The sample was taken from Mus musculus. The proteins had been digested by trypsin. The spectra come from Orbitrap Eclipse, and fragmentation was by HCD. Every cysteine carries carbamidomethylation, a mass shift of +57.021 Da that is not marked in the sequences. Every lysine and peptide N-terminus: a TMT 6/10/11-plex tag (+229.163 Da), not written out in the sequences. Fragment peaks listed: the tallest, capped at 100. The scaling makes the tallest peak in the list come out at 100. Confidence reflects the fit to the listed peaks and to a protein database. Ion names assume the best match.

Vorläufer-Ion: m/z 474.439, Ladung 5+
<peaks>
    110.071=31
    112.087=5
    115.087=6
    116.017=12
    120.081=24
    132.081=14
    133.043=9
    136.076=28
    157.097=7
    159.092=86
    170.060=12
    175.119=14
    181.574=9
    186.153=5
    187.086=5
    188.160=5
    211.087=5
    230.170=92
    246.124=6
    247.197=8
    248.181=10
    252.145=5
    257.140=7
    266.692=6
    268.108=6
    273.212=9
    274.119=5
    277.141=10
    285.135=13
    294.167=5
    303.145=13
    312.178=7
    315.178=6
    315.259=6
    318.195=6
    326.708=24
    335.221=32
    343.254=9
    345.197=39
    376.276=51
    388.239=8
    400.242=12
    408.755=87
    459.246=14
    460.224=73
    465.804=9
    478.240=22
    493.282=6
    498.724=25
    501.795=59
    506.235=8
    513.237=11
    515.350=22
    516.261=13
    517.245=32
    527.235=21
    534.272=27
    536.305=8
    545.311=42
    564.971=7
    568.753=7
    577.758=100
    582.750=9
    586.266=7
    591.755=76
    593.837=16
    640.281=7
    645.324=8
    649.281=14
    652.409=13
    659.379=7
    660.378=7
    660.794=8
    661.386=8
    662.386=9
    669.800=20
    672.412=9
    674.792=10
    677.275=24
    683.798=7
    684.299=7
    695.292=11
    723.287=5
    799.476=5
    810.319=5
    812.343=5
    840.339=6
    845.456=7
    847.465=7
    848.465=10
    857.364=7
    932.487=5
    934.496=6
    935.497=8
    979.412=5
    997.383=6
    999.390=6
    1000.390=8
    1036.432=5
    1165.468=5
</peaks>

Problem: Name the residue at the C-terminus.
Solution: Lysine, written K.

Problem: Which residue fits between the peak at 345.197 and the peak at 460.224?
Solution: The gap is 115.027, which matches aspartate (D), residue mass 115.027.

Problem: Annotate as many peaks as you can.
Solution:
376.276 y1
266.692 y2++
335.221 y3++
408.755 y4++
501.795 y5++
545.311 y6++
593.837 y7++
345.197 b1
460.224 b2
517.245 b3
677.275 b4
840.339 b5
498.724 b6++
527.235 b7++
591.755 b8++
640.281 b9++
683.798 b10++
515.350 y2-NH3
652.409 y3-NH3
326.708 y3-NH3++
799.476 y4-NH3
400.242 y4-NH3++
493.282 y5-NH3++
536.305 y6-H2O++
979.412 b6-NH3
1036.432 b7-NH3
1165.468 b8-NH3
582.750 b8-H2O++
674.792 b10-H2O++
649.281 a4
812.343 a5
246.124 internal SW-CO
257.140 internal FH-CO
274.119 internal SW
285.135 internal FH
294.167 internal HR
506.235 internal YRGE
110.071 immonium H
112.087 immonium R-NH3
120.081 immonium F
133.043 immonium C(cam)
136.076 immonium Y
159.092 immonium W
230.170 whole tag
684.299 b10++ isotope

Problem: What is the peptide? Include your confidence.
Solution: DDGCYRGEPSWFHRK (prob. 99%)

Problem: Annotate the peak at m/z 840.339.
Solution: m/z 840.339 corresponds to b5, i.e. the first 5 residues (DDGCY), charge 1+.

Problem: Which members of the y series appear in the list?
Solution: y1, y2, y3, y4, y5, y6 and y7.

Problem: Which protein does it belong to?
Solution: Transgelin-3 (Tagln3, Q9R1Q8), residues 140 to 154.